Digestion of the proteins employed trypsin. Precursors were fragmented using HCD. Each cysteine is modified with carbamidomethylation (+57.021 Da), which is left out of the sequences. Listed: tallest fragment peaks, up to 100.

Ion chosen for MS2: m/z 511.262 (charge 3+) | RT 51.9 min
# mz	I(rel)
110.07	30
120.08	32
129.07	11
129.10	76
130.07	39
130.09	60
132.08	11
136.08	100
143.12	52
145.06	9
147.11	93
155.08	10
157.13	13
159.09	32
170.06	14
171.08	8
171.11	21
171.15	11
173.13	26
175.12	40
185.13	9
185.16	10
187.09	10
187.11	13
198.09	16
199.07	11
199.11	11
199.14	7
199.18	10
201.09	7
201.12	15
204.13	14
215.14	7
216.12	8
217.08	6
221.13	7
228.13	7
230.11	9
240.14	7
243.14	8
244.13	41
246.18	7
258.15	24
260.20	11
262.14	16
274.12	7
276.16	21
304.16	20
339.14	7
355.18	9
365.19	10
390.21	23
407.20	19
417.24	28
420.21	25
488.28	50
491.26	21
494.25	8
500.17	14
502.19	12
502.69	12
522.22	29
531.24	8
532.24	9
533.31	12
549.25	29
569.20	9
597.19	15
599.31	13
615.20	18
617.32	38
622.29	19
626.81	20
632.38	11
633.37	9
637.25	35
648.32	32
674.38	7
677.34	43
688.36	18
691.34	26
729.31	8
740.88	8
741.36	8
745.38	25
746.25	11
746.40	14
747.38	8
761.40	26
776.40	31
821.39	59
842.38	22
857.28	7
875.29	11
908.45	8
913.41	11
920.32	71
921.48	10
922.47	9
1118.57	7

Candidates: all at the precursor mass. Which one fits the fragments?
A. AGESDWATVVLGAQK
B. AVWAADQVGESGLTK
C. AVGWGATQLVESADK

AVGWGATQLVESADK, labeled C. Ion matches (b and y): 2 for A, 2 for B and 9 for C.

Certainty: almost certain, 99%
Fragment matches: y1-H2O 129.10, y1-NH3 130.09, a2 143.12, y1 147.11, W immonium 159.09, b2 171.11, b3 228.13, GAT internal 230.11, y2-H2O 244.13, y2 262.14, y4 420.21, y5-H2O 531.24, y5 549.25, y6 648.32, y7 761.40, y11 1118.57